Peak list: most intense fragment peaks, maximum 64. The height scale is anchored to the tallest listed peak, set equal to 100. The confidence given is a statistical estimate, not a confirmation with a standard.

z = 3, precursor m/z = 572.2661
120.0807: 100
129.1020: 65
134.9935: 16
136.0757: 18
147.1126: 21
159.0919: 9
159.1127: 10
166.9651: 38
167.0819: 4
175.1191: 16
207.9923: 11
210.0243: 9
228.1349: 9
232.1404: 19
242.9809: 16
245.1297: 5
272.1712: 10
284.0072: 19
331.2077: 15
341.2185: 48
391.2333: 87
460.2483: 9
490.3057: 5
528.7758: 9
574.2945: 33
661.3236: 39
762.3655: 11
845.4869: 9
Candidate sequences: {"QMIFDGFNTSNEVGR": 0.75, "QMLFDGFNTSNEVGR": 0.25}
The I/L forms fit the peaks equally well.
Neutral mass: 1713.776 Da
What each peak is under the best match: y1+ (175.1191); y2+ (232.1404); y3+ (331.2077); y4+ (460.2483); y5+ (574.2945); y6+ (661.3236); y7+ (762.3655); imm. F (120.0807)

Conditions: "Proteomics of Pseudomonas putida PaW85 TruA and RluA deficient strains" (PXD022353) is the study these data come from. Origin (species): Pseudomonas putida KT2440. Sample details: strain: PaW85 (KT2440 isogenic); material: whole cells; genotype: truA deletion; medium: M9 glucose + casamino acids; time: mid-log phase. The proteins underwent trypsin digestion. The spectra were recorded on LTQ Orbitrap XL.